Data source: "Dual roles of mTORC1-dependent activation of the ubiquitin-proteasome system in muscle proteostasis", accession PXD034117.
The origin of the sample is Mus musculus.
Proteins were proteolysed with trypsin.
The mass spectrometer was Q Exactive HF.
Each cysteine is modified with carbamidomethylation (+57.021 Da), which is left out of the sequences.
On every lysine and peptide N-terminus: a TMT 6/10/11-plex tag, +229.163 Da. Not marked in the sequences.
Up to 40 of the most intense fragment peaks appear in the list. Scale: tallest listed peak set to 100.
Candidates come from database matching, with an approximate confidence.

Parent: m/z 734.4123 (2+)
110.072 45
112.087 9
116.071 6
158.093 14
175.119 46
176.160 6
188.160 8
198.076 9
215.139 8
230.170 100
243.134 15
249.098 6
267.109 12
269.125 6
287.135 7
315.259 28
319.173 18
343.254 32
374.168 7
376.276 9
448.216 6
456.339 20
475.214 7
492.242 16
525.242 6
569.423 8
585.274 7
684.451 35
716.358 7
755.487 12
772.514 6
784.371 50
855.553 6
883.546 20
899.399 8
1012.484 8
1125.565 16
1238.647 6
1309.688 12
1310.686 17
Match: ILLDAQHESGR (very high)
Chemical formula: C60[13C]4H107N18[15N]O20
Calculated mass: 1466.8044 Da
Error: +3.8 ppm
Bonds covered: 9 of 10
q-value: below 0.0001
Measured neutral mass: 1466.810 Da
Ions assigned:
110.072 45 H immonium
112.087 9 R-NH3 immonium
116.071 6 unassigned
158.093 14 y1-NH3+
175.119 46 y1+
176.160 6 unassigned
188.160 8 unassigned
198.076 9 unassigned
215.139 8 unassigned
230.170 100 cleaved tag
243.134 15 unassigned
249.098 6 internal-HE-H2O
267.109 12 internal-HE
269.125 6 unassigned
287.135 7 unassigned
315.259 28 a1+
319.173 18 y3+
343.254 32 b1+
374.168 7 unassigned
376.276 9 unassigned
448.216 6 y4+
456.339 20 b2+
475.214 7 unassigned
492.242 16 unassigned
525.242 6 unassigned
569.423 8 b3+
585.274 7 y5+
684.451 35 b4+
716.358 7 unassigned
755.487 12 b5+
772.514 6 unassigned
784.371 50 y7+
855.553 6 a6+
883.546 20 b6+
899.399 8 y8+
1012.484 8 y9+
1125.565 16 y10+
1238.647 6 unassigned
1309.688 12 unassigned
1310.686 17 unassigned